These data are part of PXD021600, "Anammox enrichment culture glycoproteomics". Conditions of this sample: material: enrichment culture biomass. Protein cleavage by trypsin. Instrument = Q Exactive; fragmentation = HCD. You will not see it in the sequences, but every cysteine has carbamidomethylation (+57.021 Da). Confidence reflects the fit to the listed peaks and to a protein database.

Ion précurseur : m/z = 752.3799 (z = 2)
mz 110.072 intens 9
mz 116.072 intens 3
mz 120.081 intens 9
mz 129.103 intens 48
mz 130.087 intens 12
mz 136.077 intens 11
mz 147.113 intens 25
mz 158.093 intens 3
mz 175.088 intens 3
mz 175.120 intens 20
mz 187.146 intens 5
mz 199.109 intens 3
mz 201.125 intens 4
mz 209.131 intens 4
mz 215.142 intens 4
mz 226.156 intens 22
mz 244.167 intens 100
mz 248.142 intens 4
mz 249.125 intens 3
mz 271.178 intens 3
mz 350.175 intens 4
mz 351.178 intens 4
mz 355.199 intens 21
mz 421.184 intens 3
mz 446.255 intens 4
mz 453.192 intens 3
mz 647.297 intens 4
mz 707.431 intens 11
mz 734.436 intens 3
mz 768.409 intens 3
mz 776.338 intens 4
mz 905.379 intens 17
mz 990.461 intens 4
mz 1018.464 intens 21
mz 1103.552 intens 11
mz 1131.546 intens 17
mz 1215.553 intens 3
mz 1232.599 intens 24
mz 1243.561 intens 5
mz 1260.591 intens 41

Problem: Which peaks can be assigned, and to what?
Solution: y1 (147.113), y2 (244.167), b5 (647.297), b6 (776.338), b7 (905.379), b7^2+ (453.192), b8 (1018.464), b9 (1131.546), b10 (1260.591), y1-H2O (129.103), y1-NH3 (130.087), y2-H2O (226.156), y3-H2O (355.199), b10-NH3 (1243.561), a9 (1103.552), a10 (1232.599), imm. F (120.081)

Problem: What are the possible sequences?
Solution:
- NNFRDEELLEPK - 99%

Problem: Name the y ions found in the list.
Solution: y1 and y2.